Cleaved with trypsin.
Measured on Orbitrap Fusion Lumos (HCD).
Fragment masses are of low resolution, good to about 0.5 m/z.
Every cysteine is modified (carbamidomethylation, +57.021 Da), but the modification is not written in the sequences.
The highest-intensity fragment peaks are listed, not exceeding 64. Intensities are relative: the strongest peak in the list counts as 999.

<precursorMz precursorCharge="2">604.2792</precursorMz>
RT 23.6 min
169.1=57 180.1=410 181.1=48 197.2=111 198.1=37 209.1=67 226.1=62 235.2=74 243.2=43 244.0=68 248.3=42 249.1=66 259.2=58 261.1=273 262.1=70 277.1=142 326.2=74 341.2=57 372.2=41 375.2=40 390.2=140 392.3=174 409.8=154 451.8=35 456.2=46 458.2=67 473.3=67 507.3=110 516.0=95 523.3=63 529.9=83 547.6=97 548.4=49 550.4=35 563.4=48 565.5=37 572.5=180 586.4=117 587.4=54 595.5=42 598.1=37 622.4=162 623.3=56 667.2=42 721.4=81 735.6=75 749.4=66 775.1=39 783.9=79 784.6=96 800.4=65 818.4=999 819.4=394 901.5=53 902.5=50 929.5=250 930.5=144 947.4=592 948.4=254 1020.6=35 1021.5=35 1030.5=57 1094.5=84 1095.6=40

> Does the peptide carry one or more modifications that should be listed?
Yes. To be listed: oxidation on M2.

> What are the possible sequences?
IM[+15.9949]EPVDDGSTK
Conf.: very strong
Other contenders: -

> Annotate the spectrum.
{"y(8)": 818.4, "y(9)": 947.4, "y(8) 13C": 819.4, "b(2)": 261.1, "y(9) 13C": 948.4, "y(9)-18": 929.5, "y(4)": 392.3, "y(6)": 622.4, "y(8)^2": 409.8, "y(9)-18 13C": 930.5, "b(3)": 390.2, "b(5)": 586.4, "y(5)": 507.3, "y(10)": 1094.5, "y(7)": 721.4, "y(8)-18": 800.4, "y(6) 13C": 623.3, "b(5) 13C": 587.4, "b(2)-18": 243.2, "y(2)": 248.3, "b(3)-18": 372.2, "y(4)-17": 375.2, "y(10) 13C": 1095.6}

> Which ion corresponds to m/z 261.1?
m/z 261.1: b(2), the first 2 residues (IM), charge 1+.

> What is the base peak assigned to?
Identity of m/z 818.4: y(8) - the last 8 residues (PVDDGSTK), charge 1+.

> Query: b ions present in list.
b2, b3 and b5.

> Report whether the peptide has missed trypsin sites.
The peptide contains none.